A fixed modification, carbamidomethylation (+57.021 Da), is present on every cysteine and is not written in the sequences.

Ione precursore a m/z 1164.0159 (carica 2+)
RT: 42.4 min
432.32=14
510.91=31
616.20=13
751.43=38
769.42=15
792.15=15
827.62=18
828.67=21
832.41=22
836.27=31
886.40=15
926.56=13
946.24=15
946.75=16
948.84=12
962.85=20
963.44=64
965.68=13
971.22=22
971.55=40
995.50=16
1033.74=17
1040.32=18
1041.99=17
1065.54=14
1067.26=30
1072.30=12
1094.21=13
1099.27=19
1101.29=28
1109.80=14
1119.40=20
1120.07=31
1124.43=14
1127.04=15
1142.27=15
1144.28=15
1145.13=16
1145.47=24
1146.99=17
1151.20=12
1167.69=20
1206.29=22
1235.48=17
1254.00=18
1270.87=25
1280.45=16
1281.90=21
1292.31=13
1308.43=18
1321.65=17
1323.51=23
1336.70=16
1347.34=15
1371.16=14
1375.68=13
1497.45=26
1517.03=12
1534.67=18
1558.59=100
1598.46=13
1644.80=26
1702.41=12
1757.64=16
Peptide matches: {"EGGAAPSQAPEGEISNGGGGGESSPK": "90%"}
Mods: none; Formula: C93H147N29O41; Monoisotopic mass: 2326.0309 Da; Precursor error: -5.9 ppm; Bonds covered: 6 of 25; Protein: Eukaryotic translation initiation factor 3 30 kDa subunit (AB1Y20_009225, A0AB34K3L3); Position in protein: 171-196; Order not fixed by the main ion series: E1-A5, P6-S7, Q8-A9, P10-E11, G12-S15, G17-K26
Ions assigned: b9-H2O at 751.43, b9 at 769.42, y10 at 832.41, y11 at 946.24, y21++ at 971.55, b11 at 995.50, b17-H2O at 1534.67, y17 at 1558.59, y19 at 1757.64

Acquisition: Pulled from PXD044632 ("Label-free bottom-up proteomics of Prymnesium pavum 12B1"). In terms of species, the sample is from Prymnesium parvum. The peptides result from digestion with trypsin. Instrument: Orbitrap Fusion, CID. Low-resolution MS/MS; allow 0.5 m/z on fragment masses.